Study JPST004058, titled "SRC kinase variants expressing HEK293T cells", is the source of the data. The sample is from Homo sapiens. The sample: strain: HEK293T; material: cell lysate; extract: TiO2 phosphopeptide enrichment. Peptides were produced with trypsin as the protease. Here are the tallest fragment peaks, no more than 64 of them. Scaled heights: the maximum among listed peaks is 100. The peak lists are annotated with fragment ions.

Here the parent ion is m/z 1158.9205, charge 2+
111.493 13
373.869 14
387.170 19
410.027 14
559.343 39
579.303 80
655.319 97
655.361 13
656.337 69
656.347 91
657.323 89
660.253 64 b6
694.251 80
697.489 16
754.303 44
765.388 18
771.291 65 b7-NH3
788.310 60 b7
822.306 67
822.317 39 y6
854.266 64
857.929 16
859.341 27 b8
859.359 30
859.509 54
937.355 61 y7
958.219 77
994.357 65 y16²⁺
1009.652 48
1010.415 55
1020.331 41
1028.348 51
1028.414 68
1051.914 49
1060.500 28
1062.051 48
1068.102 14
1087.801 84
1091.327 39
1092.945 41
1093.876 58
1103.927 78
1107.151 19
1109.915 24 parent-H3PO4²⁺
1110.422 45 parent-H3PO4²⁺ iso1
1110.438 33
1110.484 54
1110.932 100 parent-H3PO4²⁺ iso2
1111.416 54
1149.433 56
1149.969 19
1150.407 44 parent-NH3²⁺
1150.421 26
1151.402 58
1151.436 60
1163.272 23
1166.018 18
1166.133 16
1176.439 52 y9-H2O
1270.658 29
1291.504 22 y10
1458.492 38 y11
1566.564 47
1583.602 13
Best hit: AEENTDQAS(ph)PQEDY(ph)AGFER (90%)
Modifications: phosphorylation on S9 and phosphorylation on Y14
Calculated mass: 2315.8257 Da
Matched intensity: 24%
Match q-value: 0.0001
Organism: Homo sapiens
Observed mass: 2315.826 Da